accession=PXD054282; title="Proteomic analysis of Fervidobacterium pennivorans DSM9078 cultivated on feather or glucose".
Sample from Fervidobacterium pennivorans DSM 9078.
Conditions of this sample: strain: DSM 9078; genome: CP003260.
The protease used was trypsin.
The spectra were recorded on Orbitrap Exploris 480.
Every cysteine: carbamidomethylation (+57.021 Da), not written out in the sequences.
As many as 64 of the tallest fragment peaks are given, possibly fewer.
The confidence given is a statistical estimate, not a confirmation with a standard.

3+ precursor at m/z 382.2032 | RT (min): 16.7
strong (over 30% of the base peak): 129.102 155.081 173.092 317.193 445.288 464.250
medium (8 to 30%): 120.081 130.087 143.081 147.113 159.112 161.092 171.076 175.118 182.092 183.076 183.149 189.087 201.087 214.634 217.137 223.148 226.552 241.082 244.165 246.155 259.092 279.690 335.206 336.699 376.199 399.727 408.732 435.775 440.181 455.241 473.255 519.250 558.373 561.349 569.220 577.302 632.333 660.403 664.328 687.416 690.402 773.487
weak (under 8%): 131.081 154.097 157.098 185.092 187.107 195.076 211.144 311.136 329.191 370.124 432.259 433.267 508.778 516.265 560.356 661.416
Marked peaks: y1 +R 175.118 | y2 +A 246.155 | y3 +A 317.193 | y4 +K 445.288 | y4++ 223.148 | y5 +L 558.373 | y5++ 279.690 | y6 +E 687.416 | y7++ +E 408.732 | y8++ +E 473.255 | y9++ +A 508.778 | y4-NH3++ 214.634 | y6-H2O++ 335.206 | y7-H2O++ 399.727 | y8-H2O++ 464.250 | b2-H2O 182.092 | b2-NH3 183.076 | b3-H2O 311.136 | b4-H2O 440.181 | b5-H2O 569.220 | parent-H2O+++ 376.199
Putative peptide: QAEEELKAAR, probability 99%
Modified residues: none; Monoisotopic mass: 1143.5884 Da; Intensity explained: 38%; Backbone bonds with an ion: 9 of 9; Species: Fervidobacterium pennivorans